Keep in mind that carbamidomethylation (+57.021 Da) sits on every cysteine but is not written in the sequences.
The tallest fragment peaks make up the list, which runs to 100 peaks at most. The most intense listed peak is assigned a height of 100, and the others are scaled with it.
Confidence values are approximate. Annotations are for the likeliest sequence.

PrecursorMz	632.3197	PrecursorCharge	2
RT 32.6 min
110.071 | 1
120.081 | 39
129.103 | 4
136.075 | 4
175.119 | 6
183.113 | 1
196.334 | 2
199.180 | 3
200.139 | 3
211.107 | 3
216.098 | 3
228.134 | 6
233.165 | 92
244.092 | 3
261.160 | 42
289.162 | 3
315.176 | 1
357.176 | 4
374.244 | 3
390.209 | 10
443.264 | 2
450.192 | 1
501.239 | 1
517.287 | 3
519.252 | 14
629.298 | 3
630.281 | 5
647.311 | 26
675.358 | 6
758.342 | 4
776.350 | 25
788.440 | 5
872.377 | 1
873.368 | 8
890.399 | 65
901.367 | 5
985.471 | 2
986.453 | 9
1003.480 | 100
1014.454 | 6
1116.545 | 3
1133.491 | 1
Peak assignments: 120.081 is imm. F; 175.119 is y1; 200.139 is int(LN-28); 216.098 is int(TN); 228.134 is int(LN); 233.165 is a2; 244.092 is int(NE); 261.160 is b2; 289.162 is y2; 357.176 is int(LNE); 374.244 is b3; 390.209 is y3; 501.239 is y4-18; 519.252 is y4; 629.298 is y5-18; 630.281 is y5-17; 647.311 is y5; 758.342 is y6-18; 776.350 is y6; 872.377 is y7-18; 873.368 is y7-17; 890.399 is y7; 985.471 is y8-18; 986.453 is y8-17; 1003.480 is y8
Peptide: FILNEQETNR
Probability correct: 99%
Next best: n/a
Precursor mass error: -0.5 ppm; Bond coverage: 8 of 9; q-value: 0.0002; From protein: Beta-glucosidase cel3A (SMACR_05638, A0A8S8ZIP8); Position in protein: 185-194; Measured neutral mass: 1262.625 Da

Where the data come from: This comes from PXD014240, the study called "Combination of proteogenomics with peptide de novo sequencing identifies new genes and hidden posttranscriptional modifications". Origin (species): Sordaria macrospora. Recorded for this sample: strain: R19027 (wild type); genotype: wild type; genome: PRJNA391581; material: mycelium; time: 7 days; medium: BMM liquid medium; method: trypsin digestion, pH 8. Protease for the digest: trypsin.